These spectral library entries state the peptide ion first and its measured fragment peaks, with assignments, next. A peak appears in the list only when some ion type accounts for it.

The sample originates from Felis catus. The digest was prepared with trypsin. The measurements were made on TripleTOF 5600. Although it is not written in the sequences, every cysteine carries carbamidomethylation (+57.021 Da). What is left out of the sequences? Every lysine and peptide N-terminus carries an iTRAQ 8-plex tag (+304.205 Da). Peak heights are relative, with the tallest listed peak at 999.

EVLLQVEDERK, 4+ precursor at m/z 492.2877
- 245.078 22 <int. ED>
- 286.152 25 <int. ER>
- 305.211 98 <whole tag>
- 406.255 56 <a1>
- 426.252 21 <y4^2>
- 434.253 999 <b1>
- 451.316 66 <y1>
- 505.328 141 <a2>
- 533.323 684 <b2>
- 595.331 26 <y7-H2O^2>
- 618.412 47 <a3>
- 646.407 416 <b3>
- 736.461 147 <y3>
- 759.491 25 <b4>
- 980.527 49 <y5>
- 1079.596 125 <y6>
- 1190.631 87 <y7-NH3>
- 1207.664 97 <y7>
- 1320.726 77 <y8>
Certainty: 0.99